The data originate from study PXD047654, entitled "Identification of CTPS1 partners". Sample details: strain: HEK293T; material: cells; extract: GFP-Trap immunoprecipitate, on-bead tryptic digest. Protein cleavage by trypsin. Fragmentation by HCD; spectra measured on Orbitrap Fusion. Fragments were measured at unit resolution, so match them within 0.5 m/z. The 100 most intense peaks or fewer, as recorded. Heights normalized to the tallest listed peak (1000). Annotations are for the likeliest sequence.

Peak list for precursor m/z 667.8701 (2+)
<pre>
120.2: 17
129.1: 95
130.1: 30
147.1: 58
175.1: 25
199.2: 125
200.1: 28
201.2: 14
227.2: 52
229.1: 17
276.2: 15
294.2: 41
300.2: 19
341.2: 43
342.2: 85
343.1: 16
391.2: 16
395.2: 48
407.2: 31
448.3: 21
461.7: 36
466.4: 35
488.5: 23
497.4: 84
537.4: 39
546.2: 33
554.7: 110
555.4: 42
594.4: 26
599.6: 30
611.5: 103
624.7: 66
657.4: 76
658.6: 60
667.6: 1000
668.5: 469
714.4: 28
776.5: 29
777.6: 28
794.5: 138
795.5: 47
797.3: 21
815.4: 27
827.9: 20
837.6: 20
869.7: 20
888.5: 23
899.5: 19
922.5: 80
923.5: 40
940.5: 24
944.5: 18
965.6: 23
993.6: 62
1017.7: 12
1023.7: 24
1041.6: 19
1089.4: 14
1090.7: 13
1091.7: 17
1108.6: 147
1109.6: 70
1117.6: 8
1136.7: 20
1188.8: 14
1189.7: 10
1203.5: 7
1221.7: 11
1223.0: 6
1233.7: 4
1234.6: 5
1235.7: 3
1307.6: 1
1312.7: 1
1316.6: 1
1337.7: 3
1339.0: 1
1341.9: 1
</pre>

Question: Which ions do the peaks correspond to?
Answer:
y1 +K 147.1
y2 +F 294.2
y3 +T 395.2
y4 +A 466.4
y5 +A 537.4
y7 +EQ 794.5
y8 +K 922.5
y9 +A 993.6
y9++ 497.4
y10 +D 1108.6
y10++ 554.7
y11 +L 1221.7
y11++ 611.5
b2 +LL 227.2
b3 +D 342.2
b9 940.5
b10 +T 1041.6
b11 +F 1188.8
y1-H2O 129.1
y2-H2O 276.2
y4-H2O 448.3
a2 199.2
precursor-H2O++ 658.6
imm F 120.2
y7 iso1 795.5
y10 iso1 1109.6
b11 iso1 1189.7

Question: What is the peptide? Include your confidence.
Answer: LLDAKEQAATFK
ID confidence: high
Lower-ranked matches: none

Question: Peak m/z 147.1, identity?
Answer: What appears at m/z 147.1 is y1, namely the last residue (K), charge 1+.

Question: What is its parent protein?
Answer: ATP-dependent RNA helicase DHX29 (DHX29, Q7Z478), residues 271 to 282.

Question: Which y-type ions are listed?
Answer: y1, y2, y3, y4, y5, y7, y8, y9, y10 and y11.

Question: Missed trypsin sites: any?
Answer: Missed cleavage count: 1; located after K5.